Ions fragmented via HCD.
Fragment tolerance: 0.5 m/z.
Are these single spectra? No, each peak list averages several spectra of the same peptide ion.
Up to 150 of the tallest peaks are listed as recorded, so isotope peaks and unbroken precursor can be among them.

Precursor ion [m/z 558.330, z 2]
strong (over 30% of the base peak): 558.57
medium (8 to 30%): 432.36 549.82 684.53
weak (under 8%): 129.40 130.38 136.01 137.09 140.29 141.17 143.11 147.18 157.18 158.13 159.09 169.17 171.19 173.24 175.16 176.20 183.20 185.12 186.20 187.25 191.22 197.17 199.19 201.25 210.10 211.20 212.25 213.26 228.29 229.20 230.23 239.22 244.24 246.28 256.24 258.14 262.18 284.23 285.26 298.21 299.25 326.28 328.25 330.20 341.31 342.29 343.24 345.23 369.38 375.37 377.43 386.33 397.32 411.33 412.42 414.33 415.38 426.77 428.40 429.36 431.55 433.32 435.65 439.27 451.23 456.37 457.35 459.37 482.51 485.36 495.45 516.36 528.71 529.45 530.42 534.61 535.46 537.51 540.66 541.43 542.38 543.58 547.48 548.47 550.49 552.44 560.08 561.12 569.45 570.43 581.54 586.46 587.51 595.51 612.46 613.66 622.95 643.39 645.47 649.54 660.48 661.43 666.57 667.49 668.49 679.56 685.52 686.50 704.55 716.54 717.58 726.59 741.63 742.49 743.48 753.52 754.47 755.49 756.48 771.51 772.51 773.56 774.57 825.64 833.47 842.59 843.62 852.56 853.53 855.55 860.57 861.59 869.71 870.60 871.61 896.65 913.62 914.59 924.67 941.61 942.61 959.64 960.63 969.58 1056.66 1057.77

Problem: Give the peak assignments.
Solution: {"157.18": "y1-H2O", "175.16": "y1", "229.20": "y2-NH3", "239.22": "b2-NH3", "246.28": "y2", "256.24": "b2", "326.28": "b3-NH3", "328.25": "y3-NH3", "343.24": "b3", "345.23": "y3", "414.33": "y4-H2O", "428.40": "a4", "432.36": "y4", "433.32": "y4 13C", "439.27": "b4-NH3", "456.37": "b4", "457.35": "b4 13C", "530.42": "y5-NH3", "549.82": "precursor-H2O++", "552.44": "b5-NH3", "569.45": "b5", "570.43": "b5 13C", "643.39": "y6-NH3", "660.48": "y6", "661.43": "y6 13C", "667.49": "b6-NH3", "668.49": "b6-NH3 13C", "684.53": "b6", "685.52": "b6 13C", "753.52": "b7-H2O", "771.51": "b7", "772.51": "b7 13C", "852.56": "b8-H2O", "853.53": "b8-NH3", "860.57": "y8", "861.59": "y8 13C", "870.60": "b8", "871.61": "b8 13C", "913.62": "a9", "941.61": "b9", "942.61": "b9 13C", "959.64": "y9", "960.63": "y9 13C"}

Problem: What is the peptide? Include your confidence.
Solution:
1) RVSILDSVAR (confidence 0.99)

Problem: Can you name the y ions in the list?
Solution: y1, y2, y3, y4, y6, y8 and y9.

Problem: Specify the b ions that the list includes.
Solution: b2, b3, b4, b5, b6, b7, b8 and b9.

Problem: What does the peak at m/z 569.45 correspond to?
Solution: For m/z 569.45, the assignment is b5: the first 5 residues (RVSIL), charge 1+.